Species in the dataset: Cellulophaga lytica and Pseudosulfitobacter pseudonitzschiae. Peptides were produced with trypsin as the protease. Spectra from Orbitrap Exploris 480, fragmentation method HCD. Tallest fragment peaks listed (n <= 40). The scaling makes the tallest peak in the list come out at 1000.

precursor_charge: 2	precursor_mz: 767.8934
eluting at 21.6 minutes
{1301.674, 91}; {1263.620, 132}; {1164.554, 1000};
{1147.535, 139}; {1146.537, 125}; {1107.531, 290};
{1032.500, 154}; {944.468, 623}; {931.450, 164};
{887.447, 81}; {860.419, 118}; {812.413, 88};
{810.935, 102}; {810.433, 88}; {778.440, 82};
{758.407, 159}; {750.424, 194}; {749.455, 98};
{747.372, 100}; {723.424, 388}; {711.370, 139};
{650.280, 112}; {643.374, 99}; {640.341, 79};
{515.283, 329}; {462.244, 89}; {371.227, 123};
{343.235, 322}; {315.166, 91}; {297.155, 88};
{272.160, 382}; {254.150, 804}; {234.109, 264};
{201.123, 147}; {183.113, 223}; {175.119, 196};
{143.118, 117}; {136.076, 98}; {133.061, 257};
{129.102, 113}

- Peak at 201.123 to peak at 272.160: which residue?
  It works out to 71.037, which fits alanine (A) (residue mass 71.037).

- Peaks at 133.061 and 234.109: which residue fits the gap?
  The distance between the peaks is 101.048, which fits the residue mass of threonine (T), 101.048.

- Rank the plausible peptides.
  LSAVGYGEDKPIATN
Confidence: 99%
Other contenders: -

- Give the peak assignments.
  1164.554 -> y11; 254.150 -> b3-H2O; 944.468 -> y9; 272.160 -> b3; 515.283 -> y5; 343.235 -> a4; 1107.531 -> y10; 234.109 -> y2; 133.061 -> y1; 183.113 -> b2-H2O; 758.407 -> y7; 201.123 -> b2; 1147.535 -> y11-NH3; 1263.620 -> y12; 1146.537 -> y11-H2O; 371.227 -> b4; 643.374 -> y6; 136.076 -> Y immonium; 1301.674 -> b13; 315.166 -> int SAVG; 887.447 -> y8

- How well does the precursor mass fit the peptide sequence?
  Expected m/z 767.8910; deviation +3.1 ppm.